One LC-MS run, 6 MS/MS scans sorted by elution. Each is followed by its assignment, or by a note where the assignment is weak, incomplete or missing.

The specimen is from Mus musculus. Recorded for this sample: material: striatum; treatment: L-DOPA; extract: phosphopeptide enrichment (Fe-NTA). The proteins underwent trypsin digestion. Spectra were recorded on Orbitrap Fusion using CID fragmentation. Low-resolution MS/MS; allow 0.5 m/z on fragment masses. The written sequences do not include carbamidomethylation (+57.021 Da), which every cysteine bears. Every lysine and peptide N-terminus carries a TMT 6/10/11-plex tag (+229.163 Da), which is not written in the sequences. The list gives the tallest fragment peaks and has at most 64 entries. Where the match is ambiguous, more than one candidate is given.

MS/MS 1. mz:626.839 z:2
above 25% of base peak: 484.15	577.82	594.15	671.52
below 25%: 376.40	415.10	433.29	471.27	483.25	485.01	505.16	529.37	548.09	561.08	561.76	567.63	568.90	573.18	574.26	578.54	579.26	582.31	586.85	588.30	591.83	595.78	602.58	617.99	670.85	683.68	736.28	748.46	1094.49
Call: GQS(ph)PPTK
Estimated probability: 90%
Bonds covered: 2 of 6 | Residues the ladder does not order: G1-S3, P5-K7
Peak assignments: y3 +PTK = 574.26, y4 +P = 671.52, b3 +GQS(ph) = 582.31, b3-H3PO4 or y6²⁺ = 484.15, parent-H3PO4²⁺ = 577.82, parent-H2O²⁺ = 617.99

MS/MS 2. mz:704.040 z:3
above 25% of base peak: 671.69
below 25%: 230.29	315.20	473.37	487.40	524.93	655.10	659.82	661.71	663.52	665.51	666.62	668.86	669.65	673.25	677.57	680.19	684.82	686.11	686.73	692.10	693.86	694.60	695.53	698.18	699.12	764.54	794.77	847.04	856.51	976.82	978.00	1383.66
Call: VASPSQGQVGSSS(ph)PKR
Estimated probability: 70%
Not ruled out: VASPSQGQVGS(ph)SSPKR (10%); VASPSQGQVGSS(ph)SPKR (10%)
These differ only in where the modification sits.
Peak assignments for the leading candidate: y3²⁺ +PKR = 315.20, b13-H3PO4 = 1383.66, parent-H3PO4³⁺ = 671.69

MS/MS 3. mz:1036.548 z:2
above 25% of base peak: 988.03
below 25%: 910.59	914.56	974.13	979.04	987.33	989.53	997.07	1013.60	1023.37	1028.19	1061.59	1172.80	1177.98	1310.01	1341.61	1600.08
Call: KEES(ph)AGEEQVAK
Estimated probability: 60%
Peak assignments: y7 = 989.53, b4-H3PO4 = 914.56, parent-H3PO4²⁺ = 988.03

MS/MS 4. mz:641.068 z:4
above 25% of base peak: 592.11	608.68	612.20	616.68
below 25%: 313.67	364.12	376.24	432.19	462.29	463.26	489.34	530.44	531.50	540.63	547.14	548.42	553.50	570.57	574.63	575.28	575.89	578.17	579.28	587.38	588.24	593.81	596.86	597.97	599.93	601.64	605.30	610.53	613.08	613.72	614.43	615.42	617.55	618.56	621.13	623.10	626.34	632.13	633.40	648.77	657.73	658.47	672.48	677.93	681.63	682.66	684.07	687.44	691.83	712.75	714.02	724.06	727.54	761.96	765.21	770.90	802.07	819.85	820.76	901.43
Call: SDDS(ph)KSSS(ph)PEPVTHLK
Estimated probability: 30%
Not ruled out: SDDSKS(ph)SS(ph)PEPVTHLK (25%); SDDSKSS(ph)S(ph)PEPVTHLK (15%); SDDS(ph)KS(ph)SSPEPVTHLK (10%)
These differ only in where the modification sits.
Peak assignments for the leading candidate: y1 +K = 376.24, y2 +L = 489.34, y3 +H = 626.34, y4 +T = 727.54, y4²⁺ = 364.12, y6²⁺ +PV = 462.29, y8²⁺ +PE = 575.28, b2 +SD = 432.19, b3 +D = 547.14, b10-H3PO4²⁺ = 770.90, parent-H3PO4⁴⁺ = 616.68

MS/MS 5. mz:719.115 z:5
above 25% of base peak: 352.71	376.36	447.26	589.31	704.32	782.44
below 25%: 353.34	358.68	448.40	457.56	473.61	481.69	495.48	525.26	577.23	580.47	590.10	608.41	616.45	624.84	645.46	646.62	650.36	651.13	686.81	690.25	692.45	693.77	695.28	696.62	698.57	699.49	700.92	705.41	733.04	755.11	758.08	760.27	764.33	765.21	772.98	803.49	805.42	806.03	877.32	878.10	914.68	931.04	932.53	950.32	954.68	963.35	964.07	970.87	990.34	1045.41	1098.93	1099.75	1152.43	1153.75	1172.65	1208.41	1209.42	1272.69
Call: EGTQASEGYFSQS(ph)QEEEFAQSEEPCAK
Estimated probability: 85%
Not ruled out: EGTQASEGYFS(ph)QSQEEEFAQSEEPCAK (10%)
These differ only in where the modification sits.
Bonds covered: 10 of 26 | Residues the ladder does not order: E1-Q4, A5-S6, G8-Y9, F10-E17, A19-Q20, S21-E23, P24-C25
Peak assignments for the leading candidate: y1 +K = 376.36, y2 +A = 447.26, y4 +PC = 704.32, y4²⁺ = 352.71, y7²⁺ +SEE = 525.26, y9²⁺ +AQ = 624.84, b4 = 645.46, b6 +AS = 803.49, b7 +E = 932.53, b9 +GY = 1152.43, b17²⁺ = 1098.93, b18²⁺ +F = 1172.65, y3-H2O or y8²⁺ = 589.31, y10²⁺ or b5-H2O = 698.57, y2 iso1 = 448.40, b4 iso1 = 646.62

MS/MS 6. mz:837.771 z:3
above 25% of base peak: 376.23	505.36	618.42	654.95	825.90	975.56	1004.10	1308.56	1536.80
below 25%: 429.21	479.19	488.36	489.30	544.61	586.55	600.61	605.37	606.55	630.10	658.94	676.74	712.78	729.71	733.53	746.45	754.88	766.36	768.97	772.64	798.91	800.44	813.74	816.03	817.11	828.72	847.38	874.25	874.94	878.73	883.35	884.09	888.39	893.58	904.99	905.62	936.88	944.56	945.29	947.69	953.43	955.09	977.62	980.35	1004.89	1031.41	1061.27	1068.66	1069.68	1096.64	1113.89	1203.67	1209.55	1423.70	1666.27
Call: GPETS(ph)SLDLVDIQTQLEK
Estimated probability: 40%
Not ruled out: GPETSS(ph)LDLVDIQTQLEK (35%); GPET(ph)SSLDLVDIQTQLEK (25%)
These differ only in where the modification sits.
Peak assignments for the leading candidate: y1 +K = 376.23, y2 +E = 505.36, y3 +L = 618.42, y4 +Q = 746.45, y5 +T = 847.38, y6 +Q = 975.56, y8 +DI = 1203.67, y11²⁺ +DLV = 766.36, b9 = 1209.55, b9²⁺ = 605.37, b10 +V = 1308.56, b10²⁺ = 654.95, b11 +D = 1423.70, b11²⁺ = 712.78, b12 +I = 1536.80, b12²⁺ = 768.97, b15²⁺ +QTQ = 947.69, b16²⁺ +L = 1004.10, b17²⁺ +E = 1068.66, b16-H3PO4²⁺ = 955.09, a7 = 953.43, y6²⁺ or y2-NH3 = 488.36, b14²⁺ or b7-H3PO4 = 883.35